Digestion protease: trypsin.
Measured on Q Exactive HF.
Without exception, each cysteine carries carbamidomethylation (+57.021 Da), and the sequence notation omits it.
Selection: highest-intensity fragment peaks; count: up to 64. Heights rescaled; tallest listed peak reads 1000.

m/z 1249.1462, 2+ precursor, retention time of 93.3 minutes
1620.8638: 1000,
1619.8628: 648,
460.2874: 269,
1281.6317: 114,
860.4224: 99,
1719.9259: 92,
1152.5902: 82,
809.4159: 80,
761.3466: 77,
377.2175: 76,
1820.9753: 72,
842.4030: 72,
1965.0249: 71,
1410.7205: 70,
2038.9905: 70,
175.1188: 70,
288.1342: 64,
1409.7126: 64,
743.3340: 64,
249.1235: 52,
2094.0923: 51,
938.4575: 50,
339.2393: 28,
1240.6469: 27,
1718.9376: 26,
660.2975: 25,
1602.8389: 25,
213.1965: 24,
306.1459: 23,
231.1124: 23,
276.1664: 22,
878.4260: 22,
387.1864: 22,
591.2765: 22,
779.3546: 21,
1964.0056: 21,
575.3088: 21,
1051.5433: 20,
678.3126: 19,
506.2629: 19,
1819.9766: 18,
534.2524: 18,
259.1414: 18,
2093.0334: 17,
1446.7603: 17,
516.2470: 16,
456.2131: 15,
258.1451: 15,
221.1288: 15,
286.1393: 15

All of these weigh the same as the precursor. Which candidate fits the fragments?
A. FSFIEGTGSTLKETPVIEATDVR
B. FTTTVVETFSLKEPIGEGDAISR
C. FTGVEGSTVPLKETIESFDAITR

Candidate C.

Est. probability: 99%
Explained peaks: 175.1188 [y(1)], 221.1288 [a(2)], 231.1124 [b(2)-H2O], 249.1235 [b(2)], 258.1451 [internal-KE], 259.1414 [y(2)-NH3], 276.1664 [y(2)], 286.1393 [internal-GVE], 288.1342 [b(3)-H2O], 306.1459 [b(3)], 339.2393 [internal-PLK], 387.1864 [internal-TGVE], 460.2874 [y(4)], 506.2629 [a(5)], 516.2470 [b(5)-H2O], 534.2524 [b(5)], 575.3088 [y(5)], 591.2765 [b(6)], 660.2975 [b(7)-H2O], 678.3126 [b(7)], 761.3466 [b(8)-H2O], 779.3546 [b(8)], 809.4159 [y(7)], 860.4224 [b(9)-H2O], 878.4260 [b(9)], 938.4575 [y(8)], 1051.5433 [y(9)], 1152.5902 [y(10)], 1281.6317 [y(11)], 1602.8389 [y(14)-NH3], 1619.8628 [y(14)], 1620.8638 [y(14) isotope], 1718.9376 [y(15)], 1819.9766 [y(16)]